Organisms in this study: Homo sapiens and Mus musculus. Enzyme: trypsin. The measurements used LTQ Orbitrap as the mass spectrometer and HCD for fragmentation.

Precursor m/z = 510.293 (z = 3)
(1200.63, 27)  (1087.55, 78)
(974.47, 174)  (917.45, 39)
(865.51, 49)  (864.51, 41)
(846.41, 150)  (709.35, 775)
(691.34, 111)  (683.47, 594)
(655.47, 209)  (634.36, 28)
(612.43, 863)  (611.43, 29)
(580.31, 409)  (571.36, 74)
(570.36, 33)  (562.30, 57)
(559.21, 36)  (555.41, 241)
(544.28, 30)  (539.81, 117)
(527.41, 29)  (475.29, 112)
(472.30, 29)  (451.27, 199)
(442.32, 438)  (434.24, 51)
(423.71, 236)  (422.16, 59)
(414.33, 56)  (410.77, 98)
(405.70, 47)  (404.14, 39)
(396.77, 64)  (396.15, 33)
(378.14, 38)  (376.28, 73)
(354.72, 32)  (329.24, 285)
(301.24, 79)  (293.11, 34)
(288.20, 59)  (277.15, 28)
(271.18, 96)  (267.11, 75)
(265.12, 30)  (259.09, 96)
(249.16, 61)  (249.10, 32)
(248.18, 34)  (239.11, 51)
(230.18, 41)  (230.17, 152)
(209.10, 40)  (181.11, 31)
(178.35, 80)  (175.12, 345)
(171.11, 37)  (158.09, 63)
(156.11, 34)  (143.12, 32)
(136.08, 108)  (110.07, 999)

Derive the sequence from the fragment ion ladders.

The precursor's neutral mass is 1527.857 Da, given m/z 510.293 and charge 3+.

y ions, from the C-terminus, starting at water plus a proton (19.018):
y1 175.12: +156.10 = R
y2 288.20: +113.08 = L/I
y3 451.27: +163.07 = Y
y4 580.31: +129.04 = E
y5 709.35: +129.04 = E
y6 846.41: +137.06 = H
y7 917.45: +71.04 = A
y8 974.47: +57.02 = G
y9 1087.55: +113.08 = L/I
y10 1200.63: +113.08 = L/I
From: last y ion; to: whole peptide (MH+); difference: 328.23 = V with the terminal +229.16

b ions in order from the N-terminus, measured from a proton (1.007):
b1 329.24: +328.23 = V with the terminal +229.16
b2 442.32: +113.08 = L/I
b3 555.41: +113.09 = L/I
b4 612.43: +57.02 = G
b5 683.47: +71.04 = A

This spectrum was matched to [TMT6plex]-VILGAHEEYIR, which has a computed mass of 1527.861 Da. The steps do not tell L from I, so the letters chosen there are not shown by the ladders.

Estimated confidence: 0.99
Interpreted peaks: 110.07 (immonium H), 136.08 (immonium Y), 143.12 (int(LG-CO)), 158.09 (y1-NH3), 171.11 (int(LG)), 175.12 (y1), 181.11 (int(AH-CO)), 209.10 (int(AH)), 230.17 (whole tag), 239.11 (int(HE-CO)), 249.10 (int(HE-H2O)), 249.16 (int(YI-CO)), 259.09 (int(EE)), 265.12 (int(EY-CO)), 267.11 (int(HE)), 271.18 (y2-NH3), 277.15 (int(YI)), 288.20 (y2), 293.11 (int(EY)), 301.24 (a1), 329.24 (b1), 378.14 (int(HEE-H2O)), 396.15 (int(HEE)), 404.14 (int(EEY-H2O)), 410.77 (b6(2+)), 414.33 (a2), 422.16 (int(EEY)), 423.71 (y6(2+)), 434.24 (y3-NH3), 442.32 (b2), 451.27 (y3), 475.29 (b7(2+)), 527.41 (a3), 539.81 (b8(2+)), 544.28 (y9(2+)), 555.41 (b3), 559.21 (int(HEEY)), 562.30 (y4-H2O), 580.31 (y4), 612.43 (b4), 655.47 (a5), 683.47 (b5), 691.34 (y5-H2O), 709.35 (y5), 846.41 (y6), 917.45 (y7), 974.47 (y8), 1087.55 (y9), 1200.63 (y10)